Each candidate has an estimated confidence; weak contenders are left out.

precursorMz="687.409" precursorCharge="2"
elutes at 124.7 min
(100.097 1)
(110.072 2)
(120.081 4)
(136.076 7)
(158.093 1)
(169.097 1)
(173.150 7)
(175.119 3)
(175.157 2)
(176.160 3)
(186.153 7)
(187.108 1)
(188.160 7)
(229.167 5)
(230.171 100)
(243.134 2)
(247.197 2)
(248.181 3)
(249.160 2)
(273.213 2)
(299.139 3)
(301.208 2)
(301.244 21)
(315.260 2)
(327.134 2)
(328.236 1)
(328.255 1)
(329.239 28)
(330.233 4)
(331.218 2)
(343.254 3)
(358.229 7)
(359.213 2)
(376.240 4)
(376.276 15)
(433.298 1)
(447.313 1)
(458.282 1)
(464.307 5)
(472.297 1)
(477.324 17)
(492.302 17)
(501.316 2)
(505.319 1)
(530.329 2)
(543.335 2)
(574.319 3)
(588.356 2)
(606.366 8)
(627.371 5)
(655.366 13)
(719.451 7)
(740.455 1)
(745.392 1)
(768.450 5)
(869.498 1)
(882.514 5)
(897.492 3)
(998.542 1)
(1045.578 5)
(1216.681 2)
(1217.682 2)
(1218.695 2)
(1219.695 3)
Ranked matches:
- (+229.16)-VYYLETK(+229.16) 0.99
Cleavages seen: 6 of 6; From protein: Uncharacterized protein (EMIHUDRAFT_447695, R1EIN3); Position in protein: 213-219; Stretches of unproven order: none
Peak assignments:
intact tag: 230.171
b1: 329.239
a1: 301.244
b2: 492.302
y2: 477.324
y1: 376.276
b3: 655.366
y3: 606.366
immonium Y: 136.076
y4: 719.451
a2: 464.307
y6: 1045.578
a3: 627.371
b4: 768.450
y5: 882.514
b5: 897.492
int(YY-CO): 299.139
y3-H2O: 588.356
int(LE): 243.134
int(YY): 327.134
a4: 740.455
b6: 998.542
a5: 869.498

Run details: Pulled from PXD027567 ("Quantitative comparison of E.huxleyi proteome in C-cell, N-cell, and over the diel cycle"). Taxon: Emiliania huxleyi. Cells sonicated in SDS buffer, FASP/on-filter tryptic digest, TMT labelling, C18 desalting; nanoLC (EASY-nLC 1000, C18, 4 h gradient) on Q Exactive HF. Digestion: trypsin. The fragmentation method was HCD, and the measurements were made on Q Exactive HF.